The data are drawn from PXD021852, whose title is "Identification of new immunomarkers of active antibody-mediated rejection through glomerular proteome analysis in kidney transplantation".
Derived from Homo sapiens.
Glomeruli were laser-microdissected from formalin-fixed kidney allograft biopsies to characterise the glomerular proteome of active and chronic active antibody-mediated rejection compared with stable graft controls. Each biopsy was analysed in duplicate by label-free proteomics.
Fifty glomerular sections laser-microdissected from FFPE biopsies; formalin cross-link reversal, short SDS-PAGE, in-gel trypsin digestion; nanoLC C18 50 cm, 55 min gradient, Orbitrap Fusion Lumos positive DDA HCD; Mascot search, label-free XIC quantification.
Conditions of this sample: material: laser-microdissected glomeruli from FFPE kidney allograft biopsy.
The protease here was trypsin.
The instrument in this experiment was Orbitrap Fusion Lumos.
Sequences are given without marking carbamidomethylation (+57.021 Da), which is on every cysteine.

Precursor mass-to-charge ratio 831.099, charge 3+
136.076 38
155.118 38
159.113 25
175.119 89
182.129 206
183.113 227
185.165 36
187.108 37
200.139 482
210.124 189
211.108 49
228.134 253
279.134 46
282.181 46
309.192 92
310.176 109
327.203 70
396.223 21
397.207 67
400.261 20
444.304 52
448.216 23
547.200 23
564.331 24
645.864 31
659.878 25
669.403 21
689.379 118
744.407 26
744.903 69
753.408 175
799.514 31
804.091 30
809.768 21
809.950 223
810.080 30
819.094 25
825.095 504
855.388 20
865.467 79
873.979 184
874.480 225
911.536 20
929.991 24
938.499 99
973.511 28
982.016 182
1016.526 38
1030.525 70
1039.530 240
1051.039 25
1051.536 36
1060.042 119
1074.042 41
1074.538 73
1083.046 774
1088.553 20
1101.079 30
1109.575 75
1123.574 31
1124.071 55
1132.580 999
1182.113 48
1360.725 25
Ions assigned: 136.076 is imm. Y; 159.113 is int. VS-28; 175.119 is y1; 187.108 is int. VS; 200.139 is a2; 210.124 is b2-18; 211.108 is b2-17; 228.134 is b2; 309.192 is b3-18; 310.176 is b3-17; 327.203 is b3; 396.223 is b4-18; 397.207 is b4-17; 400.261 is y6^2; 444.304 is y3; 564.331 is y9^2; 645.864 is y10^2; 669.403 is y5-17; 689.379 is y11^2; 744.407 is y12-18^2; 753.408 is y12^2; 799.514 is y6; 809.950 is y13^2; 825.095 is p-18^3; 855.388 is b8-18; 865.467 is y14-17^2; 873.979 is y14^2; 874.480 is y14^2 M+1; 911.536 is y7-17; 929.991 is y15-17^2; 938.499 is y15^2; 973.511 is y16-17^2; 982.016 is y16^2; 1030.525 is y17-18^2; 1039.530 is y17^2; 1074.042 is y18-18^2; 1074.538 is y18-17^2; 1083.046 is y18^2; 1123.574 is y19-18^2; 1124.071 is y19-17^2; 1132.580 is y19^2; 1182.113 is y20^2; 1360.725 is y11-17
Suggested sequence: QVVSS(fo)SEQLQSYQAEIIELRR
Est. probability: 85%
Modifications: formylation on S5; Chemical formula: C106H175N31O38; Bond coverage: 15 of 20; Stretches of unproven order: Q13-E15, I16-E18, L19-R20